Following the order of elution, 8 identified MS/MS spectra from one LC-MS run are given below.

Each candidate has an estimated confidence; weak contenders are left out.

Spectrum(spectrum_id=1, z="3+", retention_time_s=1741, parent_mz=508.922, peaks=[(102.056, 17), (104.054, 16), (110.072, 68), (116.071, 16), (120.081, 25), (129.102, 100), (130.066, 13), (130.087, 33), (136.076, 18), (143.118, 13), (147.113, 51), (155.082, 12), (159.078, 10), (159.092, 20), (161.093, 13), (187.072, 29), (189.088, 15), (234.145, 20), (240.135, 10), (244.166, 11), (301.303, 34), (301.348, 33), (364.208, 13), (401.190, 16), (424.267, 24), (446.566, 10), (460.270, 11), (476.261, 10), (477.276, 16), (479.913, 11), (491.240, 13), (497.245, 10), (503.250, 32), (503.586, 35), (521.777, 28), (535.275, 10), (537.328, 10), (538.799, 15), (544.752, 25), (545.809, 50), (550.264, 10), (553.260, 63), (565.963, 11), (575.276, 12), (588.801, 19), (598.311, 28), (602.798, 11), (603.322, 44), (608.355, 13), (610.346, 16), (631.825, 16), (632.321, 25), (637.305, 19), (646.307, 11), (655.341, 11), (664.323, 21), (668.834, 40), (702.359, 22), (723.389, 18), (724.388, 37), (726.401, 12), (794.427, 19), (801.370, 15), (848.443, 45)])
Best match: RGPLWNHEDVSSK 0.99
Modifications: none
Monoisotopic mass: 1523.7481 Da
Interpreted peaks: 147.11 y1; 234.15 y2; 161.09 y3^2+; 535.28 y5; 664.32 y6; 801.37 y7; 401.19 y7^2+; 424.27 b4; 610.35 b5; 724.39 b6; 553.26 b9^2+; 602.80 b10^2+; 646.31 b11^2+; 129.10 y1-H2O; 130.09 y1-NH3; 544.75 b9-NH3^2+; 637.31 b11-H2O^2+; 503.25 parent-NH3^3+; 102.06 imm(E); 110.07 imm(H); 159.09 imm(W); 503.59 parent-NH3^3+ 13C

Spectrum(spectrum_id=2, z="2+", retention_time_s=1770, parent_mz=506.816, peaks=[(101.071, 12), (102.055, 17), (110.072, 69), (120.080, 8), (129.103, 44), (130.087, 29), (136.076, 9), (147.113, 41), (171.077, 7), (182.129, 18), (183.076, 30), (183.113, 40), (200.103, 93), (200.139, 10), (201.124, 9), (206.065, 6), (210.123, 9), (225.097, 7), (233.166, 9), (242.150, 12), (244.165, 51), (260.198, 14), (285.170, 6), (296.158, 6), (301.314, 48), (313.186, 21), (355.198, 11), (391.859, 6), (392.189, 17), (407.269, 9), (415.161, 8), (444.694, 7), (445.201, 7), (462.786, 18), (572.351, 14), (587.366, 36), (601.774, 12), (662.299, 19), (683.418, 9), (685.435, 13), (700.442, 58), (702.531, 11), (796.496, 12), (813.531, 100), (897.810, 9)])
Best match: AQLLARVNK 0.95
Modifications: none
Monoisotopic mass: 1011.6189 Da
Interpreted peaks: 147.11 y1; 587.37 y5; 700.44 y6; 813.53 y7; 407.27 y7^2+; 200.10 b2; 313.19 b3; 129.10 y1-H2O; 130.09 y1-NH3; 683.42 y6-NH3; 462.79 y8-NH3^2+; 183.08 b2-NH3; 296.16 b3-NH3; 242.15 internal-QL; 101.07 imm(Q)

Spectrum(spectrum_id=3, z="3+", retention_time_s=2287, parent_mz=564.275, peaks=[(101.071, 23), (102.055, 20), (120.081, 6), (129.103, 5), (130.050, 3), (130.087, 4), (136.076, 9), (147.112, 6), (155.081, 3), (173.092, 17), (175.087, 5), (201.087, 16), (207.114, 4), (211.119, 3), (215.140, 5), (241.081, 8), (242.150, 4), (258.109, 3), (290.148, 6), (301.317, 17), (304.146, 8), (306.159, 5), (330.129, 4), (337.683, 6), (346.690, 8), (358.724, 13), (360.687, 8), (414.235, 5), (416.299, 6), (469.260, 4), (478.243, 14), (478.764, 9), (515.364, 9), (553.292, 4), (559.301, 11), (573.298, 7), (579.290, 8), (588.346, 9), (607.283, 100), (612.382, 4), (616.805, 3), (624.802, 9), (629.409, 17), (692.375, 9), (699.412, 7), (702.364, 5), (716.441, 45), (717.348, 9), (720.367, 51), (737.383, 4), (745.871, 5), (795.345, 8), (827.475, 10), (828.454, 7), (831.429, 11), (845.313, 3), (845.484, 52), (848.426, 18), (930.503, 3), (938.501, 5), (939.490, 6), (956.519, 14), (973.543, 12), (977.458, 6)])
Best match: AEELCSQVNEGVREK 0.90
Modifications: none
Monoisotopic mass: 1689.7992 Da
Interpreted peaks: 147.11 y1; 588.35 y5; 831.43 y7; 930.50 y8; 573.30 y10^2+; 624.80 y11^2+; 745.87 y13^2+; 201.09 b2; 330.13 b3; 129.10 y1-H2O; 130.09 y1-NH3; 173.09 a2; 101.07 imm(Q); 102.06 imm(E)

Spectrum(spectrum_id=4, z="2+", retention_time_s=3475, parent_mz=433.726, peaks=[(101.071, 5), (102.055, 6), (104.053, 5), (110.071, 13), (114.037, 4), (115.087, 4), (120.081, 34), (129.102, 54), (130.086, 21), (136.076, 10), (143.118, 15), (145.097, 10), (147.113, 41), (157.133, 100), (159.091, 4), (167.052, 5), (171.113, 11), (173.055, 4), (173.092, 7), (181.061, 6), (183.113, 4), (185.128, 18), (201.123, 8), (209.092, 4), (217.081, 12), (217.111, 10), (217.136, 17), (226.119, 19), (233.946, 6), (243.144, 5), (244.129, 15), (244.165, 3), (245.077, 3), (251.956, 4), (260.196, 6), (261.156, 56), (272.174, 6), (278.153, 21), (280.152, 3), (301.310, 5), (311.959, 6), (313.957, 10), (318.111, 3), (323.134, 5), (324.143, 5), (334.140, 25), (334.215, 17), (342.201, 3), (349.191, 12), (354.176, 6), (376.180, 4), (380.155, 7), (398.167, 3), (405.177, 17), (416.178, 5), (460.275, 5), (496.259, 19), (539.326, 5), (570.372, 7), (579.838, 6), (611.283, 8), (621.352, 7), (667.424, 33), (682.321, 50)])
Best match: AIADFAMK 0.99
Modifications: none
Monoisotopic mass: 865.4368 Da
Interpreted peaks: 147.11 y1; 278.15 y2; 349.19 y3; 496.26 y4; 611.28 y5; 682.32 y6; 185.13 b2; 129.10 y1-H2O; 130.09 y1-NH3; 157.13 a2; 334.14 internal-ADF; 405.18 internal-ADFA; 104.05 imm(M); 120.08 imm(F)

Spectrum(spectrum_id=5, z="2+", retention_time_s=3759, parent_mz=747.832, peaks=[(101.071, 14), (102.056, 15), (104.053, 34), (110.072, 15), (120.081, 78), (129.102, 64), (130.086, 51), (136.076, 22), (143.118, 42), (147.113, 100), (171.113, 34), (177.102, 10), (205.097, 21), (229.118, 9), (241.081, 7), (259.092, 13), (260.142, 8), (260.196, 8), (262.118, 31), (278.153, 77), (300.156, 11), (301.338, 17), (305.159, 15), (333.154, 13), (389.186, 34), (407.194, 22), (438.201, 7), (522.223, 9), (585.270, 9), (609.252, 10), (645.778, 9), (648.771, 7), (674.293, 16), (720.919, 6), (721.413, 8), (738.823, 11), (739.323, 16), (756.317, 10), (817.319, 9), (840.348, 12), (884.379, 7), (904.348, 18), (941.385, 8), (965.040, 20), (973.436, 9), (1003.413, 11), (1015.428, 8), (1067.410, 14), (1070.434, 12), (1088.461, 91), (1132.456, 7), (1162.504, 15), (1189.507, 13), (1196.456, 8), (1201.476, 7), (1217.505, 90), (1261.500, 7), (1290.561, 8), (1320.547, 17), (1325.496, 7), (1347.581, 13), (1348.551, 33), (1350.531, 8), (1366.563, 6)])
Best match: FGGAFCRYADEMK 0.99
Modifications: none
Monoisotopic mass: 1493.6432 Da
Interpreted peaks: 147.11 y1; 278.15 y2; 407.19 y3; 522.22 y4; 756.32 y6; 1015.43 y8; 1162.50 y9; 1290.56 y11; 645.78 y11^2+; 1347.58 y12; 674.29 y12^2+; 205.10 b2; 262.12 b3; 333.15 b4; 973.44 b9; 1088.46 b10; 1217.51 b11; 609.25 b11^2+; 1348.55 b12; 129.10 y1-H2O; 130.09 y1-NH3; 260.14 y2-H2O; 389.19 y3-H2O; 884.38 b8-H2O; 177.10 a2; 305.16 a4; 1189.51 a11; 1320.55 a12; 738.82 parent-H2O^2+; 102.06 imm(E); 104.05 imm(M); 120.08 imm(F); 136.08 imm(Y); 739.32 parent-H2O^2+ 13C

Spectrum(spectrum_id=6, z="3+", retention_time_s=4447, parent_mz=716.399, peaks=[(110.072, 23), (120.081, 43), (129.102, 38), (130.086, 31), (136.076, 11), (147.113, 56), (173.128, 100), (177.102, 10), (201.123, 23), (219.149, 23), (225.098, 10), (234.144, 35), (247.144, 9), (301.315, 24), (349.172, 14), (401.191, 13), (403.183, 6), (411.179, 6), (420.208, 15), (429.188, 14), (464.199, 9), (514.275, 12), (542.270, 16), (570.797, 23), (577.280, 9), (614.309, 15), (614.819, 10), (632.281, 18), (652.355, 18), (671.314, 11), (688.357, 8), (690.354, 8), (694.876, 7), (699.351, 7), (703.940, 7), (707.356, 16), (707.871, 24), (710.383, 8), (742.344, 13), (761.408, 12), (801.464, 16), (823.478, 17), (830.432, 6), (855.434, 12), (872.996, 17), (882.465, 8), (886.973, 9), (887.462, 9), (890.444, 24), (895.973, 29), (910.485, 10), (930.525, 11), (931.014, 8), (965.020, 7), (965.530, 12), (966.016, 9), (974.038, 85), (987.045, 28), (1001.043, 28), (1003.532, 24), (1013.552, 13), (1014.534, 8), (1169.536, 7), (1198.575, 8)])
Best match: SISDVASPIRSFRTVSSPIK 0.90
Modifications: none
Monoisotopic mass: 2146.1746 Da
Interpreted peaks: 147.11 y1; 823.48 y15^2+; 930.53 y17^2+; 974.04 y18^2+; 201.12 b2; 403.18 b4; 895.97 b17^2+; 1001.04 b19^2+; 129.10 y1-H2O; 130.09 y1-NH3; 965.53 y18-NH3^2+; 886.97 b17-H2O^2+; 887.46 b17-NH3^2+; 173.13 a2; 120.08 imm(F)

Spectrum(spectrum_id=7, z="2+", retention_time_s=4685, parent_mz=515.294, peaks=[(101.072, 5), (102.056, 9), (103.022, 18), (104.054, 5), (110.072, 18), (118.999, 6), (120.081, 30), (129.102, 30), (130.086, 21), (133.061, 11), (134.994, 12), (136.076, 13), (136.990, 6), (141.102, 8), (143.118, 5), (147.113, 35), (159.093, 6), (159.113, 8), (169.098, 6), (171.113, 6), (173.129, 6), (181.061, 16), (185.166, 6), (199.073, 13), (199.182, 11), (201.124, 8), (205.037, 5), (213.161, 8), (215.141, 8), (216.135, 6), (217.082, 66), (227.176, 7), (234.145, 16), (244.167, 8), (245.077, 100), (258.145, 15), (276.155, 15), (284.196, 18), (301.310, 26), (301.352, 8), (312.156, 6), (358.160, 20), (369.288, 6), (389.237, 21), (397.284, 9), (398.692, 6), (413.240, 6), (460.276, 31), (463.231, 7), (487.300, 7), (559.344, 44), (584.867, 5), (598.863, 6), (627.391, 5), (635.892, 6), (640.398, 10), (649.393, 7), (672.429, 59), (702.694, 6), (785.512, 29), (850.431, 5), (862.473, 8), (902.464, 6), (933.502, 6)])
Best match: DEILVALEK 0.99
Modifications: none
Monoisotopic mass: 1028.5754 Da
Interpreted peaks: 147.11 y1; 276.16 y2; 389.24 y3; 460.28 y4; 559.34 y5; 672.43 y6; 785.51 y7; 245.08 b2; 358.16 b3; 129.10 y1-H2O; 130.09 y1-NH3; 258.15 y2-H2O; 217.08 a2; 143.12 internal-VA-CO; 171.11 internal-VA; 185.17 internal-LV-CO; 199.18 internal-IL-CO; 213.16 internal-LV; 227.18 internal-IL; 284.20 internal-LVA; 413.24 internal-VALE; 102.06 imm(E)

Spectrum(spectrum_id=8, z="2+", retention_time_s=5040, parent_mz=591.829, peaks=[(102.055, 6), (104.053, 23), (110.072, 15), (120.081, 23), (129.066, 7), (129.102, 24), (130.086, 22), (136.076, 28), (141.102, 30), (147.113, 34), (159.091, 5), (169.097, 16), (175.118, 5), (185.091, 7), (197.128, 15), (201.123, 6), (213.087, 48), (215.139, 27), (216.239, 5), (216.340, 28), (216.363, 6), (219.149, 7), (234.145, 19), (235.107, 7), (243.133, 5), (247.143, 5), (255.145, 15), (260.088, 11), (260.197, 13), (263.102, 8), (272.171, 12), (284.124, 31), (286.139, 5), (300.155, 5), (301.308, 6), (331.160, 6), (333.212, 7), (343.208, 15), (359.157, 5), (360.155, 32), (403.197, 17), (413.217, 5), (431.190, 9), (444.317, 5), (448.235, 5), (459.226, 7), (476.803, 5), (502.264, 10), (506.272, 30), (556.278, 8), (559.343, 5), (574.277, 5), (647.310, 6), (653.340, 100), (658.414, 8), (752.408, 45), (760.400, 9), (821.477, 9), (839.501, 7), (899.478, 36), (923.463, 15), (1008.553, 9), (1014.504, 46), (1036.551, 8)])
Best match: DDIFRIYIK 0.99
Modifications: none
Monoisotopic mass: 1181.6445 Da
Interpreted peaks: 147.11 y1; 260.20 y2; 476.80 y7^2+; 647.31 b5; 760.40 b6; 923.46 b7; 1036.55 b8; 129.10 y1-H2O; 130.09 y1-NH3; 1008.55 a8; 120.08 imm(F); 136.08 imm(Y)
Probable second peptide in the scan: APDFVFYAPR (2+), giving 169.10 b2; 175.12 y1; 272.17 y2; 284.12 b3; 343.21 y3; 431.19 b4; 506.27 y4; 653.34 y5; 752.41 y6; 899.48 y7; 1014.50 y8

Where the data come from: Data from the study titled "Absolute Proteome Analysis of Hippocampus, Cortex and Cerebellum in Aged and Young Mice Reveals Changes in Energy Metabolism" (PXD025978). Sample: Mus musculus. Sample details: strain: C57BL/10J; extract: SDS lysate, MED FASP LysC and trypsin digest. Protease for the digest: trypsin. Spectra were acquired by HCD fragmentation; the instrument was Q Exactive HF.